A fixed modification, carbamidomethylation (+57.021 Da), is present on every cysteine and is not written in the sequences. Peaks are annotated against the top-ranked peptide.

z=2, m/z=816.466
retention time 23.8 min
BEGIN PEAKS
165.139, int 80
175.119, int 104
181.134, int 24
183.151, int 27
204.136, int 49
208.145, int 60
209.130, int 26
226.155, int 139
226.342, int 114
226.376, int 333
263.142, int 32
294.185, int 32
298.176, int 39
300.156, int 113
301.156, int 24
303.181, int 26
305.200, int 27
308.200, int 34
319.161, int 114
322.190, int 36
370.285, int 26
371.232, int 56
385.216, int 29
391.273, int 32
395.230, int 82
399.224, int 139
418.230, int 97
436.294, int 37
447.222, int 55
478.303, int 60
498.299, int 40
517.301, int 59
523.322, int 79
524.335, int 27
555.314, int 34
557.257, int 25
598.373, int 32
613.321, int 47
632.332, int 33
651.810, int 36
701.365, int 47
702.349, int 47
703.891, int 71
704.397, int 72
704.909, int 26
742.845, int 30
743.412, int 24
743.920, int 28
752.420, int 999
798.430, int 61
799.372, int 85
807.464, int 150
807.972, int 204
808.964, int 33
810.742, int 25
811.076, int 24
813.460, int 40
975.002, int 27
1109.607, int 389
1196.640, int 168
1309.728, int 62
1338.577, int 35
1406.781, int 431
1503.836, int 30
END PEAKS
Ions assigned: y1 = 175.119 | b2-H2O = 208.145 | b2-NH3 = 209.130 | b2 = 226.155 | int(PLS) = 298.176 | y2 = 303.181 | b3-H2O = 305.200 | int(PPL) = 308.200 | y3-NH3 = 385.216 | int(PPLS) = 395.230 | b4 = 436.294 | b5 = 523.322 | y10(2+) = 555.314 | y5 = 598.373 | y13(2+) = 703.891 | y13(2+) isotope = 704.397 | y14-H2O(2+) = 743.412 | y14-H2O(2+) isotope = 743.920 | y14(2+) = 752.420 | precursor-H2O(2+) = 807.464 | precursor-H2O(2+) isotope = 807.972 | y7 = 813.460 | y10 = 1109.607 | y11 = 1196.640 | y12 = 1309.728 | y13 = 1406.781 | y14 = 1503.836
Peptide: KPPLSPAQTNPVVQR [99%]
Formula: C72H122N22O21
Calculated monoisotopic mass: 1630.9155 Da
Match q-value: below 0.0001
Taxon: Homo sapiens
Residues whose order the peaks leave open: P6-Q8, T9-N10, P11-V13

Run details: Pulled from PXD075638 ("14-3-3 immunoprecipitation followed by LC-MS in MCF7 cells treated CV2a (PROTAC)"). Species sampled: Homo sapiens. The study tests whether a molecular glue-based PROTAC (CV2a), linking a 14-3-3/ERα stabilizer to a VHL ligand, stabilizes the 14-3-3/ERα complex in cells. MCF7 cells were treated with vehicle (DMSO) or 10 µM CV2a for 6 or 24 h, and endogenous 14-3-3 was immunoprecipitated and its interactors were profiled by label-free LC-MS/MS. The sample: strain: MCF7; material: cells; extract: pan-14-3-3 immunoprecipitation. Cleavage enzyme: trypsin. Mass spectrometer: Orbitrap Exploris 480. Fragmentation method: HCD.